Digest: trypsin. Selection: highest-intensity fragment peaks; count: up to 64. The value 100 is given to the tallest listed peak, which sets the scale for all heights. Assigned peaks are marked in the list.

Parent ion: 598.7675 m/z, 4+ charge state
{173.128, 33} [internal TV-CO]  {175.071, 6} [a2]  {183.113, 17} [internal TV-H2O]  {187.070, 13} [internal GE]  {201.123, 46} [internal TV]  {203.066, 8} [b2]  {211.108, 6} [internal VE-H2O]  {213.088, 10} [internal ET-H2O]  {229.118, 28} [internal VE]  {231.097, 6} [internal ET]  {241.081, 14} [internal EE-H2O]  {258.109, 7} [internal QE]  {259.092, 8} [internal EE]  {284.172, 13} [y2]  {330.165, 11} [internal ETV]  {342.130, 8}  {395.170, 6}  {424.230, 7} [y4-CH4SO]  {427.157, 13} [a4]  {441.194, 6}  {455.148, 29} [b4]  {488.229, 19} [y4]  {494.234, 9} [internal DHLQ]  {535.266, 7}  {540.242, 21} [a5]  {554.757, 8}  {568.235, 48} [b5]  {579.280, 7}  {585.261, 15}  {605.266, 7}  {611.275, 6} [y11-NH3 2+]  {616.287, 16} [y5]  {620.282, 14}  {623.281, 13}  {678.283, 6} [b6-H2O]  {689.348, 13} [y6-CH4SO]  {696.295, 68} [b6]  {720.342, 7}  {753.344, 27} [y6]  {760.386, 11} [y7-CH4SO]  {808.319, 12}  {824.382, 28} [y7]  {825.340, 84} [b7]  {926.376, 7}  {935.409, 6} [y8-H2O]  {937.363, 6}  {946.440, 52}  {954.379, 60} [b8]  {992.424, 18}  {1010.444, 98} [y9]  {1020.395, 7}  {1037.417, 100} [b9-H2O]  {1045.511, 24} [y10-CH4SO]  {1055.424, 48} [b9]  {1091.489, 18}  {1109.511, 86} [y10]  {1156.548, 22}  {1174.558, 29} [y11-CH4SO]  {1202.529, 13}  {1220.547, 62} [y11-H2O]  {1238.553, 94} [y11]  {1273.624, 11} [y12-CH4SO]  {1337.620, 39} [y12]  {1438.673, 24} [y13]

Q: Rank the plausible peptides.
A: SDDHLQEETVEVGEAHQGM[Oxidation]HK
Probability correct: 99%

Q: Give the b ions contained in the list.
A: b2, b4, b5, b6, b7, b8 and b9.

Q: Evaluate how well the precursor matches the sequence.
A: Error +0.5 ppm vs. calculated m/z 598.7672.

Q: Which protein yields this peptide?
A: Meiotically up-regulated gene 190 protein (SMACR_08500, A0A8S8ZN06), residues 206 to 226.

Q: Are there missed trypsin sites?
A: Zero missed sites.